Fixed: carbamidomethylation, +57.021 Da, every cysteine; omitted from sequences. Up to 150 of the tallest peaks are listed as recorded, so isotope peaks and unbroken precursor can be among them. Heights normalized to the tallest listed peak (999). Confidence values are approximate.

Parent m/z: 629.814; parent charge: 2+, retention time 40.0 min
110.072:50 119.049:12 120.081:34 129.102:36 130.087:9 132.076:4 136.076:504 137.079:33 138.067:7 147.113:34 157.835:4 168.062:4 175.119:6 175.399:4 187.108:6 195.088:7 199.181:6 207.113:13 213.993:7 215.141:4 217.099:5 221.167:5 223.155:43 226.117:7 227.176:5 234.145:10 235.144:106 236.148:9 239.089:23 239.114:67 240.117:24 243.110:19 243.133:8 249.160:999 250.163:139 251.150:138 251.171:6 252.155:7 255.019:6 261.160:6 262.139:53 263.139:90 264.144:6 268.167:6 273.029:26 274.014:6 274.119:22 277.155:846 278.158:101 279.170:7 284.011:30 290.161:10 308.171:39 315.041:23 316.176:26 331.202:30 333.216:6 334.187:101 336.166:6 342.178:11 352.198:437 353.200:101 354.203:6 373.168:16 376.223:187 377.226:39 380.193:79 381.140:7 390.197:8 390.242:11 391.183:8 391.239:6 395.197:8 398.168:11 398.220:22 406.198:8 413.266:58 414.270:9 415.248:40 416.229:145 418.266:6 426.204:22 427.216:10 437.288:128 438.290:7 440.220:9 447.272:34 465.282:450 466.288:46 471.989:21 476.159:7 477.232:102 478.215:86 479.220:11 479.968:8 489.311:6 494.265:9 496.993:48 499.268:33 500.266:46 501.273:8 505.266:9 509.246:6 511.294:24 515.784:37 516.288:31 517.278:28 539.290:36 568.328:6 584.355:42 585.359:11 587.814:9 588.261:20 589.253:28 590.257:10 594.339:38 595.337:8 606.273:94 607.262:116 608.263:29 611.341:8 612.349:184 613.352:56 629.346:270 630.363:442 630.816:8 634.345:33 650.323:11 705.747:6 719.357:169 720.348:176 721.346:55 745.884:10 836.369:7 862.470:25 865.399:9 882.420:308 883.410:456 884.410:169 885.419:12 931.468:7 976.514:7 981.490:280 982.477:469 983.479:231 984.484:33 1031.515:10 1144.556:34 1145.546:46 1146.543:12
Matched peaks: 147.11 is y1, 262.14 is y2, 391.18 is y3, 478.22 is y4, 607.26 is y5, 720.35 is y6, 883.41 is y7, 982.48 is y8, 1145.55 is y9, 277.16 is b2, 376.22 is b3, 539.29 is b4, 129.10 is y1-H2O, 130.09 is y1-NH3, 373.17 is y3-H2O, 589.25 is y5-H2O, 865.40 is y7-H2O, 249.16 is a2, 511.29 is a4, 215.14 is int IE-CO, 235.14 is int YV-CO, 243.13 is int IE, 263.14 is int YV, 406.20 is int YIE, 426.20 is int YVY, 505.27 is int VYIE, 136.08 is imm(Y), 137.08 is imm(Y) isotope, 236.15 is int YV-CO isotope, 250.16 is a2 isotope, 264.14 is int YV isotope, 278.16 is b2 isotope, 377.23 is b3 isotope, 479.22 is y4 isotope, 590.26 is y5-H2O isotope, 608.26 is y5 isotope, 721.35 is y6 isotope, 884.41 is y7 isotope, 885.42 is y7 2nd isotope, 983.48 is y8 isotope, 984.48 is y8 2nd isotope, 1146.54 is y9 isotope
Match: LYVYIESQ(+0.98)DK [near certain]
PTMs: deamidation on Q8; Calculated monoisotopic mass: 1257.6129 Da; Bonds covered: 9 of 9; Protein's organism: Homo sapiens; Measured neutral mass: 1257.613 Da

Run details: This sample is of Homo sapiens origin. For these spectra the fragmentation method was HCD.